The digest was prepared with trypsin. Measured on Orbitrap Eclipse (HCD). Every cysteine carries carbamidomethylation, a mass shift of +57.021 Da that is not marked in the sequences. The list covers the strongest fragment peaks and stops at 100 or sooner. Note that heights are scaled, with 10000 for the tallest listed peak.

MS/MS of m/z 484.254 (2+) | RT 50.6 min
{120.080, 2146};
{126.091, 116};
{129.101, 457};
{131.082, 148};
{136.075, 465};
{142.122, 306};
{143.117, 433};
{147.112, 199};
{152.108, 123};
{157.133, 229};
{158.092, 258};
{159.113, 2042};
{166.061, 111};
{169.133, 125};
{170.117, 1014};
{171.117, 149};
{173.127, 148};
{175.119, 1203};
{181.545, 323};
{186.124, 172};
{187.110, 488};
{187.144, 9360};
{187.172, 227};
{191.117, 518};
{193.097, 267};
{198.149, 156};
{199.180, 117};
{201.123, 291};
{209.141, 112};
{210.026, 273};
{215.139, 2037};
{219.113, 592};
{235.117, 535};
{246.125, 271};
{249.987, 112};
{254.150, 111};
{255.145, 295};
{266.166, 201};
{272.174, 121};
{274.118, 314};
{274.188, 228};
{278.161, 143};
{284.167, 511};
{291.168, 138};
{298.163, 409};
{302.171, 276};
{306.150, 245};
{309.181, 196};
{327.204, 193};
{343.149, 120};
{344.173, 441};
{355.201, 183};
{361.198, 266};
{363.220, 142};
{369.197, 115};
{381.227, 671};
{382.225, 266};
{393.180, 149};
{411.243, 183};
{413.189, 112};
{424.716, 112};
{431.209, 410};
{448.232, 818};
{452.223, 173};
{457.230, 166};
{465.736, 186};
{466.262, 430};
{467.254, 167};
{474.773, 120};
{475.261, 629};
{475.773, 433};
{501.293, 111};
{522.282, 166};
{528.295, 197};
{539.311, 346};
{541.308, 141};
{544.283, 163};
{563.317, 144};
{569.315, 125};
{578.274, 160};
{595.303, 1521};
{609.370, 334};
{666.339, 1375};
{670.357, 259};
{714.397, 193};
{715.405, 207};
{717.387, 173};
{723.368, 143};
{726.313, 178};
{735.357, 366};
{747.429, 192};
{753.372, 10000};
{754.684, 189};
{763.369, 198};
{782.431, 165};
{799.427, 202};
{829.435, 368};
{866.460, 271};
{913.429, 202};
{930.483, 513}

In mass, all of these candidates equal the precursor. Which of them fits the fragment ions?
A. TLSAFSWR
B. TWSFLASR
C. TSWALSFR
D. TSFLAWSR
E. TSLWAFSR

The answer is A, TLSAFSWR.

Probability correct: 0.99
Peak identities: 120.080 immonium F | 158.092 y1-17 | 173.127 int(LS-28) | 175.119 y1 | 187.144 a2 | 191.117 int(AF-28) | 201.123 int(LS) | 215.139 b2 | 219.113 int(AF) | 246.125 int(SW-28) | 274.118 int(SW) | 302.171 b3 | 344.173 y2-17 | 355.201 b4-18 | 361.198 y2 | 393.180 int(SAFS) | 431.209 y3-17 | 448.232 y3 | 578.274 y4-17 | 595.303 y4 | 666.339 y5 | 735.357 y6-18 | 753.372 y6 | 866.460 y7